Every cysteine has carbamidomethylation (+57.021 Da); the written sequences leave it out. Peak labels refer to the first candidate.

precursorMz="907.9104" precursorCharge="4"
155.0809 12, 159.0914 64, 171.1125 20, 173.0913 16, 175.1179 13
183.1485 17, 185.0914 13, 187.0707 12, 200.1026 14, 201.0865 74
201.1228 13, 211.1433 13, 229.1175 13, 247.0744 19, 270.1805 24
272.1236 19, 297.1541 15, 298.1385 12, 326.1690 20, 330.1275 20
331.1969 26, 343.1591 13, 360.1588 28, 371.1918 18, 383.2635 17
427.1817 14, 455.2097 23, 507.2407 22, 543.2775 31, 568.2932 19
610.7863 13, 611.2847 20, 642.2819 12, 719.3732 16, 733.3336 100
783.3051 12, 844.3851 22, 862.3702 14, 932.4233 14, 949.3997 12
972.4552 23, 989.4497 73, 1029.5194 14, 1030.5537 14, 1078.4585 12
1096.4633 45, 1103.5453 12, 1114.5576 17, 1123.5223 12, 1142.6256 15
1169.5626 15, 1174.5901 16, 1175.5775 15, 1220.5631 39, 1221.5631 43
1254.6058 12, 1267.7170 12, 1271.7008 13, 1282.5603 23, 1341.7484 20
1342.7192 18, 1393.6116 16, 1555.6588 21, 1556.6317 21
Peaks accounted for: 507.2407 = y5; 733.3336 = y7 +PE; 932.4233 = y9 +AQ; 989.4497 = y10 +G; 201.0865 = b2 +EA; 862.3702 = b7; 949.3997 = b8 +S; 1096.4633 = b9 +F; 1282.5603 = b10 +W; 1555.6588 = b13 +SGE; 1078.4585 = b9-H2O; 173.0913 = a2; 297.1541 = int(AQP); 326.1690 = int(PLD); 371.1918 = int(EQI); 455.2097 = int(EPLD); 568.2932 = int(PLDEL); 159.0914 = immonium W
Matches:
* EADRFDQSFWSGEPLDELFEQIGAQPEGSSEK	fairly high, 90%
PTMs: none; Monoisotopic mass: 3627.6278 Da; Precursor mass error: -4.2 ppm; Share of listed intensity explained: 42%; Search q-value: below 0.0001; Protein match: Tol-Pal system protein TolQ (tolQ, Q5LNU1); Location: 58-89; Residues the ladder does not order: E1-A2, D3-Q7, S11-E13, P14-I22, A24-Q25, P26-E27, G28-K32
Looks chimeric with: IGVILGFTGPIESLTPSMADGAELAMK, 3+, precursor 906.81. Ions: 171.1125 = b2; 270.1805 = b3; 383.2635 = b4; 719.3732 = y7; 1220.5631 = y12

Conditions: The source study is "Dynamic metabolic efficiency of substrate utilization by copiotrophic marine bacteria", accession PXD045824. Species listed for the study: Alteromonas macleodii and Ruegeria pomeroyi DSS-3. Sample details: strain: DSS-3; material: cells; medium: glucose + acetate. Proteolytic enzyme: trypsin. Recorded on Orbitrap Fusion.